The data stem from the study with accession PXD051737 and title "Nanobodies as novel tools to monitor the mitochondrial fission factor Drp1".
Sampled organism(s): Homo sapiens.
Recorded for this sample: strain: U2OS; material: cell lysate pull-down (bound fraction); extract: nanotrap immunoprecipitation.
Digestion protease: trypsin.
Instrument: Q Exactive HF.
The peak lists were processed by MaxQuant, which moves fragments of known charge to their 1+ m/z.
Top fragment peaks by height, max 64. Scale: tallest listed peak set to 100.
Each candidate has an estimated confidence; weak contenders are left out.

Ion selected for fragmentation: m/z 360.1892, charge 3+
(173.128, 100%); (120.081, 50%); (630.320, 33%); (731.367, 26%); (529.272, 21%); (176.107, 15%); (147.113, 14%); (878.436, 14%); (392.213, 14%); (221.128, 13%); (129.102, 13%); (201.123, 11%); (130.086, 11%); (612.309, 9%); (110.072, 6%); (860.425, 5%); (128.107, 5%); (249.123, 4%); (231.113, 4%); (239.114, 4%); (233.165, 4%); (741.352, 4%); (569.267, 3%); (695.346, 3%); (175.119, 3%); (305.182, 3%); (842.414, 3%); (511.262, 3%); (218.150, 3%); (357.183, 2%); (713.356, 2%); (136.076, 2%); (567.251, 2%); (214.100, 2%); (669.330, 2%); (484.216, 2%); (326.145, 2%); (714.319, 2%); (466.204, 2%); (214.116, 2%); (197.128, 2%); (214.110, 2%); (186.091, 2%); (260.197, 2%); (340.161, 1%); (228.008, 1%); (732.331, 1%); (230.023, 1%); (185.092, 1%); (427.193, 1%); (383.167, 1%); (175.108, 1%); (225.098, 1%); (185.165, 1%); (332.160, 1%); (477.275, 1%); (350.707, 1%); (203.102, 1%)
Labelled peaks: y1 = 147.113; y2 = 218.150; y3 = 305.182; y4 = 392.213; y5 = 529.272; y6 = 630.320; y7 = 731.367; y8 = 878.436; b2 = 201.123; y1-H2O = 129.102; y1-NH3 = 130.086; y5-H2O = 511.262; y6-H2O = 612.309; y7-H2O = 713.356; y7-H2O 2+ = 357.183; y8-H2O = 860.425; b6-H2O = 669.330; a2 = 173.128; int(TT-CO) = 175.108; int(TT-H2O) = 185.092; int(TT) = 203.102; int(FT-CO) = 221.128; int(HS) = 225.098; int(FT-H2O) = 231.113; int(TH) = 239.114; int(FT) = 249.123; int(THS) = 326.145; int(TTH) = 340.161; int(HSSA) = 383.167; int(TTHS) = 427.193; H immonium = 110.072; F immonium = 120.081
Best candidate: SLFTTHSSAK
Est. probability: 99%
PTMs: none; Formula: C47H75N13O16; Monoisotopic mass: 1077.5455 Da; Precursor mass error: +0.3 ppm; Intensity explained: 85%; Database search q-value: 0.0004; Organism: Homo sapiens; Neutral mass: 1077.546 Da; Residues whose order the peaks leave open: S1-L2